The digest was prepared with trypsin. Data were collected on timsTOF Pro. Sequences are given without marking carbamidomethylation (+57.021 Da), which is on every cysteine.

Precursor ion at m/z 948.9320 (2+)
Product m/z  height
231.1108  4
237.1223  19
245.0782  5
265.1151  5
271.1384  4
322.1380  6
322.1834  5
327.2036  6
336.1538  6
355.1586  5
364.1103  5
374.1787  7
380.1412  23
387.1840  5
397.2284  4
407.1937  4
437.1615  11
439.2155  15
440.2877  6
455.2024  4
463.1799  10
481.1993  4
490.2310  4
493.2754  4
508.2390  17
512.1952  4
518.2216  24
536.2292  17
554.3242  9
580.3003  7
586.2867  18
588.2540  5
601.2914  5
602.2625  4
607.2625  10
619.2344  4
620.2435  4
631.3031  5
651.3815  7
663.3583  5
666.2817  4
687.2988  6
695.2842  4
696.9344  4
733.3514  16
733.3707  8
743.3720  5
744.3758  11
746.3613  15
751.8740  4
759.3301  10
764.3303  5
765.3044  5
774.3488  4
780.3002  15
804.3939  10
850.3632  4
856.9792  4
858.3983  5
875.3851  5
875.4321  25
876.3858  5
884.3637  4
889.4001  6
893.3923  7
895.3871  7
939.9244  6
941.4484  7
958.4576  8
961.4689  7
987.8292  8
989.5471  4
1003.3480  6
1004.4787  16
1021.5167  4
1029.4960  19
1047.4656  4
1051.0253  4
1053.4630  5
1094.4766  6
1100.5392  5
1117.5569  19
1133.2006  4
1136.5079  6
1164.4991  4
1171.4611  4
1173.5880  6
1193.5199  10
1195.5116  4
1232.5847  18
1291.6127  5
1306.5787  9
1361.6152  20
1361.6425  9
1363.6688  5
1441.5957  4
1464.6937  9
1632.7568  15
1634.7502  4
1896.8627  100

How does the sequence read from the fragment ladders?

The precursor has m/z 948.9320 and charge 2+, which gives a neutral mass of 1895.849 Da.

y fragments, read from the C-terminus, starting with one water and one proton (19.018):
y(n) 439.2155: +420.1977 = a gap, left open
y(n) 586.2867: +147.0712 = F
y(n) 733.3514: +147.0647 = F
y(n) 804.3939: +71.0425 = A
y(n) 875.4321: +71.0382 = A
y(n) 1004.4787: +129.0466 = E
y(n) 1117.5569: +113.0782 = L/I
y(n) 1232.5847: +115.0278 = D
y(n) 1361.6152: +129.0305 = E
Spacing between the final y ion and MH+: 535.24 = a gap, left open

Starting from a proton (1.007), the b series reads from the N-terminus:
b2 265.1151: +264.1078 = maybe T + Y; order not shown
b3 380.1412: +115.0261 = D
b4 437.1615: +57.0203 = G
b5 536.2292: +99.0677 = V
b7 780.3002: +244.0710 = maybe D + E, or M(+15.99) + P; order not shown
b8 893.3923: +113.0921 = L/I
b(n) 1164.4991: +271.1068 = a gap, left open

Partial sequence: [gap 264.1078]DGVEDLEAAFF[gap 420.1977]. L = Leu or Ile.

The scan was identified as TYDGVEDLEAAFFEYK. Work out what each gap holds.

Gap 264.1078 -> TY (264.111)
Gap 420.1977 -> EYK (420.201)
Total: 1895.847 Da calculated, 1895.849 Da from the precursor.

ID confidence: 99%
Peak assignments: 237.1223 is a2; 265.1151 is b2; 380.1412 is b3; 437.1615 is b4; 439.2155 is y3; 508.2390 is a5; 518.2216 is b5-H2O; 536.2292 is b5; 586.2867 is y4; 733.3514 is y5; 780.3002 is b7; 804.3939 is y6; 858.3983 is y7-NH3; 875.3851 is b8-H2O; 875.4321 is y7; 876.3858 is b8-H2O 13C; 889.4001 is y15-H2O++; 893.3923 is b8; 939.9244 is precursor-H2O++; 1004.4787 is y8; 1100.5392 is y9-NH3; 1117.5569 is y9; 1136.5079 is a11; 1164.4991 is b11; 1232.5847 is y10; 1361.6152 is y11; 1632.7568 is y14